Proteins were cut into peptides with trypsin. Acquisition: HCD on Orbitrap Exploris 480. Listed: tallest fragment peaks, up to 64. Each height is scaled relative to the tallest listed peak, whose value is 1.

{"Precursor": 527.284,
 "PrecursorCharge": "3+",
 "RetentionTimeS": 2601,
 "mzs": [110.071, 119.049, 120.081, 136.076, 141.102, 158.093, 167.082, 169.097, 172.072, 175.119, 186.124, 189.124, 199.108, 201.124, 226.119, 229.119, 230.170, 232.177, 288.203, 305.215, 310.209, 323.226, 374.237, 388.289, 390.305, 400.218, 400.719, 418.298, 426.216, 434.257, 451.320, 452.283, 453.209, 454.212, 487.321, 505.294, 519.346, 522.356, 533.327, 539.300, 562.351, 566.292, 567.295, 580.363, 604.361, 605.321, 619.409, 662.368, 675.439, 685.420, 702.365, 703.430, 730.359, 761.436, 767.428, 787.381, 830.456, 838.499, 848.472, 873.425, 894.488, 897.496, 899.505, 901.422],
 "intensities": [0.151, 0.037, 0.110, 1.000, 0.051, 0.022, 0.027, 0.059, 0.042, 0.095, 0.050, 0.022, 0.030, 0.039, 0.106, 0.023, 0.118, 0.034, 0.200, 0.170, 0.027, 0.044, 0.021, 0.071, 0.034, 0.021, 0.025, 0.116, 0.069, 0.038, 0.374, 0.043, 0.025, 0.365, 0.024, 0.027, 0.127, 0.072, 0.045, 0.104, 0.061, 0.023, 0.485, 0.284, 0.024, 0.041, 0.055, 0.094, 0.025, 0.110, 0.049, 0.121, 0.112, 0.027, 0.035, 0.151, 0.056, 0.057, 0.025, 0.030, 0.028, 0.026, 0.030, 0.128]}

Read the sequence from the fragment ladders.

Precursor m/z = 527.284, charge = 3+, neutral mass = 1578.830 Da.

b series, read from the N-terminus, beginning at a proton (1.007):
b1 454.212: +453.205 = C(+45.99) with the terminal +304.21
b2 567.295: +113.083 = L/I
b3 730.359: +163.064 = Y
b4 787.381: +57.022 = G
b5 901.422: +114.041 = N
(MH+ - H2O) less the final b ion: 660.40 = a gap that this step does not resolve

Partial sequence: (tmtpro)-C(mmts)LYGN[660.40]. Read L as L or I.

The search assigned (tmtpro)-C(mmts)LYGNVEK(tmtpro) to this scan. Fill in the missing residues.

660.40 Da is VEK(tmtpro), whose residues add up to 660.413.
Total: 1578.840 Da calculated, 1578.830 Da from the precursor.

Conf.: 99%
What each peak is: 451.320 = y1 | 580.363 = y2 | 454.212 = b1 | 567.295 = b2 | 730.359 = b3 | 787.381 = b4 | 901.422 = b5 | 562.351 = y2-H2O | 426.216 = a1 | 539.300 = a2 | 702.365 = a3 | 873.425 = a5 | 172.072 = internal GN | 201.124 = internal VE-CO | 229.119 = internal VE | 136.076 = immonium Y | 305.215 = tag ion